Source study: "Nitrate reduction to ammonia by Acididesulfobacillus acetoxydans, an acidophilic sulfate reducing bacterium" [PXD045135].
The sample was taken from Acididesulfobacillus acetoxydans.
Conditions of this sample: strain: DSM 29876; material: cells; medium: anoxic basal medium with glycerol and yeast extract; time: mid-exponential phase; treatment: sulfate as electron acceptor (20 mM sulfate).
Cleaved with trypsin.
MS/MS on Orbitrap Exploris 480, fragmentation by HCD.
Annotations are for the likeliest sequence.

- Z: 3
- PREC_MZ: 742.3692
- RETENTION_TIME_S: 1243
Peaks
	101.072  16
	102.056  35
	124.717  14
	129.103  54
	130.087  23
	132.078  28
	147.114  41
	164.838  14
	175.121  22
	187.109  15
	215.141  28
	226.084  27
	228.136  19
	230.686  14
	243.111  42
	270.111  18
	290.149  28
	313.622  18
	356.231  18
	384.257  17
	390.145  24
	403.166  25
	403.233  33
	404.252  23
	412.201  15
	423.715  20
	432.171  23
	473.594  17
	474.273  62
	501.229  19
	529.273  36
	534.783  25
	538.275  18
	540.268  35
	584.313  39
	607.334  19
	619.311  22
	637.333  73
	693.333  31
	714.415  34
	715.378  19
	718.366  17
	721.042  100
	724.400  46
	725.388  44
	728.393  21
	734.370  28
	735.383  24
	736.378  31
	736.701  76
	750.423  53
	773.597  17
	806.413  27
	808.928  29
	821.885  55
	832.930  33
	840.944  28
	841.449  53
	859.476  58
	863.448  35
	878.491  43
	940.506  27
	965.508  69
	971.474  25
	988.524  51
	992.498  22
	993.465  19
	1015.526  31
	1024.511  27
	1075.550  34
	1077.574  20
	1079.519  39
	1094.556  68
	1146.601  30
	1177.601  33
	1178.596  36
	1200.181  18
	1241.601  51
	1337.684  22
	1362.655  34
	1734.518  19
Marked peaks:
147.114 y1
607.334 y5
735.383 y6
863.448 y7
992.498 y8
1079.519 y9
540.268 y9++
619.311 y11++
859.476 b7
988.524 b8
1075.550 b9
538.275 b9++
1146.601 b10
1362.655 b12
129.103 y1-H2O
130.087 y1-NH3
718.366 y6-NH3
423.715 y7-NH3++
1015.526 y9-CH4SO
841.449 b7-H2O
971.474 b8-NH3
529.273 b9-H2O++
102.056 a1
215.141 a2
721.042 precursor-CH4SO+++
736.378 precursor-H2O+++
736.701 precursor-NH3+++
101.072 imm. Q
Putative peptide: ELLREFAESASEQQQM[Oxidation]GKK (0.99)
Chemical formula: C93H153N27O34S
Theoretical neutral mass: 2224.0794 Da
Precursor mass error: +2.9 ppm
Species: Acididesulfobacillus acetoxydans
Neutral mass: 2224.086 Da
Probable second peptide in the scan: NQM[Oxidation]ESQLYALDR, charge 2, m/z 742.35; its peaks: y1 175.121, b2 243.111, y2 290.149, y3 403.233, y4 474.273, y5 637.333, y6 750.423, y9 1094.556, y10 1241.601